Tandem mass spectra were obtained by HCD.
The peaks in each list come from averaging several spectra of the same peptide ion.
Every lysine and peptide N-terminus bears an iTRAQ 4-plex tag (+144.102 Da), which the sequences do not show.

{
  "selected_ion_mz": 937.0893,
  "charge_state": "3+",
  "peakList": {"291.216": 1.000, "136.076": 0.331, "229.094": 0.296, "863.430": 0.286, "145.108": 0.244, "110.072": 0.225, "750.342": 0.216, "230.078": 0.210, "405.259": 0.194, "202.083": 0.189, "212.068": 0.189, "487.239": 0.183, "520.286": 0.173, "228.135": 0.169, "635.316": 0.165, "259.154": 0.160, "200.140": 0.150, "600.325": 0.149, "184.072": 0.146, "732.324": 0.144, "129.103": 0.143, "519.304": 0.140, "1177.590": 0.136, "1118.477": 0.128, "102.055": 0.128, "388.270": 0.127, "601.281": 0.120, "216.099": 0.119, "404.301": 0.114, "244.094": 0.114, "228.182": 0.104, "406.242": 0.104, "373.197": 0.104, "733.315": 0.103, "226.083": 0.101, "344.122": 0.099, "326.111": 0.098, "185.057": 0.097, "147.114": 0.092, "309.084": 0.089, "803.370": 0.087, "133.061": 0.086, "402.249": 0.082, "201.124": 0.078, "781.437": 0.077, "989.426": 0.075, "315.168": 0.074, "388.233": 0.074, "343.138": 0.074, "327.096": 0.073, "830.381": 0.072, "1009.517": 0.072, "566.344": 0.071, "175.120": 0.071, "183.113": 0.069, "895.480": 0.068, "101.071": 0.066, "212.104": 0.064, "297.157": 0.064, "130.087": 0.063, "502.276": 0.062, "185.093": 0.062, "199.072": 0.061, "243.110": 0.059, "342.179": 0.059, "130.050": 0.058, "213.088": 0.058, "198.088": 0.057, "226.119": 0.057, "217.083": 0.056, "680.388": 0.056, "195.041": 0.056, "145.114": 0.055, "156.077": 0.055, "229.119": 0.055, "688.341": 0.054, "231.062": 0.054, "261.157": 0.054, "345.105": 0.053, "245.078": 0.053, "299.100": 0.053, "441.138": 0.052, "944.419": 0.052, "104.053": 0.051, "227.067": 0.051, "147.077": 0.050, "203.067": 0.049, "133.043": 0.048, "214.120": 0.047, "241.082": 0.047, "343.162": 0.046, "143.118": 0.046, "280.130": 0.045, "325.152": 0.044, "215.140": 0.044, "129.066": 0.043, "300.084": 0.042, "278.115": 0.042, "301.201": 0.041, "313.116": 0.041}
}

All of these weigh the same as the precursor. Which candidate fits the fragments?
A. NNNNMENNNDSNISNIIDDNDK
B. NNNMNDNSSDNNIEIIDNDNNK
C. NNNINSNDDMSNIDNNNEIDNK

Select A (NNNNMENNNDSNISNIIDDNDK). Count of matched b and y ions: 12 for A, 8 for B and 7 for C.

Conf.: almost certain
What each peak is: 102.055 Imm-E, 104.053 Imm-M, 145.108 tag ion, 259.154 b1, 291.216 y1, 297.157 internal SNI-H2O, 315.168 internal SNI, 343.138 internal NNN, 344.122 internal NND, 345.105 internal DDN, 373.197 b2, 388.233 y2-H2O, 406.242 y2, 487.239 b3, 502.276 y3-H2O, 520.286 y3, 601.281 b4, 635.316 y4, 732.324 b5, 733.315 y5-NH3, 750.342 y5, 863.430 y6, 1177.590 y9